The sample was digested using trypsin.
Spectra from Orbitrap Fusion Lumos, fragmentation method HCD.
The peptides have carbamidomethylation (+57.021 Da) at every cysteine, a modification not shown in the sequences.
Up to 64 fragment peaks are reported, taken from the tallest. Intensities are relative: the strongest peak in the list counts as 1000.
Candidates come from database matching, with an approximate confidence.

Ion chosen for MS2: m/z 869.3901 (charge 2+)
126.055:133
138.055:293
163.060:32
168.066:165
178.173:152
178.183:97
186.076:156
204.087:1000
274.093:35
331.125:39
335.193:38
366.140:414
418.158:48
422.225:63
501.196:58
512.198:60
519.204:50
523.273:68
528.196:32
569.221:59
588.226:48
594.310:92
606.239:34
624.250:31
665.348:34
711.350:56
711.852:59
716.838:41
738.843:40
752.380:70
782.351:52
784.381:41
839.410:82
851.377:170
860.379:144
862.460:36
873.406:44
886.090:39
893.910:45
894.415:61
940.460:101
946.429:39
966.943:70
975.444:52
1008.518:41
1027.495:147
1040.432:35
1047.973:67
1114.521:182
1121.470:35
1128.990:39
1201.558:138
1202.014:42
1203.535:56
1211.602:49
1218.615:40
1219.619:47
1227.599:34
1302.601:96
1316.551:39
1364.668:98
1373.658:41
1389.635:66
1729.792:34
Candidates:
#1 SSSSSTSSSTSSAATSSTK, 99%
Formula: C64H112N20O36; Explained intensity: 29%; Cleavages seen: 15 of 18; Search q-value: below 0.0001; From protein: Oligodendrocyte transcription factor 2 (Olig2, Q9EQW6); Residues: 77-95; Organism: Mus musculus; Measured neutral mass: 1736.766 Da
What each peak is:
126.055:133 "n/a"
138.055:293 "n/a"
163.060:32 "n/a"
168.066:165 "n/a"
178.173:152 "n/a"
178.183:97 "n/a"
186.076:156 "n/a"
204.087:1000 "n/a"
274.093:35 "n/a"
331.125:39 "b4-H2O"
335.193:38 "y3"
366.140:414 "n/a"
418.158:48 "b5-H2O"
422.225:63 "y4"
501.196:58 "n/a"
512.198:60 "n/a"
519.204:50 "b6-H2O"
523.273:68 "y5"
528.196:32 "n/a"
569.221:59 "n/a"
588.226:48 "n/a"
594.310:92 "y6"
606.239:34 "b7-H2O"
624.250:31 "b7"
665.348:34 "y7"
711.350:56 "n/a"
711.852:59 "n/a"
716.838:41 "n/a"
738.843:40 "y16(2+)"
752.380:70 "y8"
782.351:52 "y17(2+)"
784.381:41 "n/a"
839.410:82 "y9"
851.377:170 "n/a"
860.379:144 "precursor-H2O(2+)"
862.460:36 "n/a"
873.406:44 "n/a"
886.090:39 "n/a"
893.910:45 "n/a"
894.415:61 "n/a"
940.460:101 "y10"
946.429:39 "n/a"
966.943:70 "n/a"
975.444:52 "n/a"
1008.518:41 "n/a"
1027.495:147 "y11"
1040.432:35 "n/a"
1047.973:67 "n/a"
1114.521:182 "y12"
1121.470:35 "n/a"
1128.990:39 "n/a"
1201.558:138 "y13"
1202.014:42 "n/a"
1203.535:56 "n/a"
1211.602:49 "n/a"
1218.615:40 "n/a"
1219.619:47 "n/a"
1227.599:34 "n/a"
1302.601:96 "y14"
1316.551:39 "b15"
1364.668:98 "n/a"
1373.658:41 "n/a"
1389.635:66 "y15"
1729.792:34 "n/a"